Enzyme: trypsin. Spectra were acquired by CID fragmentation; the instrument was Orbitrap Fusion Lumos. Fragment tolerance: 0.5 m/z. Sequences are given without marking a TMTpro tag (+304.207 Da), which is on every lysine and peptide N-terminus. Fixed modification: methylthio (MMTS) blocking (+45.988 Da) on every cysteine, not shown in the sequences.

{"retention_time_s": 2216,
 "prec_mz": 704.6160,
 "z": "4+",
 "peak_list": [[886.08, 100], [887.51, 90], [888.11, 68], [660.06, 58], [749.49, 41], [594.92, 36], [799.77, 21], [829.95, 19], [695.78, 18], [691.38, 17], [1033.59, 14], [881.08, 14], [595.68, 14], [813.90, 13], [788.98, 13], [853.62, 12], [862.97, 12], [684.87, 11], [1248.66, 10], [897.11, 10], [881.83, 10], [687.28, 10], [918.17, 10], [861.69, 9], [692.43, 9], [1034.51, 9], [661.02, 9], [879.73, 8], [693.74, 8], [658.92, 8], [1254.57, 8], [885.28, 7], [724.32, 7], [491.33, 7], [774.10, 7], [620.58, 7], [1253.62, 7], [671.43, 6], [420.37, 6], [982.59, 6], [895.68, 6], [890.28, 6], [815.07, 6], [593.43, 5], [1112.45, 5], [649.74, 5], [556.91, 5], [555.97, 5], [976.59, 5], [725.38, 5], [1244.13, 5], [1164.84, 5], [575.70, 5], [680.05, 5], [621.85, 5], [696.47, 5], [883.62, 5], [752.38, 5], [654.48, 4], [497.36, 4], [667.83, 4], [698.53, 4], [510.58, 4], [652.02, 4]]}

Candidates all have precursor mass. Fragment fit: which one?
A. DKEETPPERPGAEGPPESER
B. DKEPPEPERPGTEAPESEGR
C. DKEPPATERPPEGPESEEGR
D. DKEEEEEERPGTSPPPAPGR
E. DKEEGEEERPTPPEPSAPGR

It is D, DKEEEEEERPGTSPPPAPGR. The b and y ions that match come to 9 for A, 9 for B, 8 for C, 26 for D and 13 for E.

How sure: 0.99
Peak assignments: y5 (497.36); y7 (691.38); y11 (1033.59); y13²⁺ (660.06); y14²⁺ (724.32); y15²⁺ (788.98); y16²⁺ (853.62); y17²⁺ (918.17); y18²⁺ (982.59); y19³⁺ (799.77); b1 (420.37); b3²⁺ (491.33); b4²⁺ (555.97); b6²⁺ (684.87); b7²⁺ (749.49); b8²⁺ (813.90); b17²⁺ (1244.13); b17³⁺ (829.95); y7 isotope (692.43); y11 isotope (1034.51)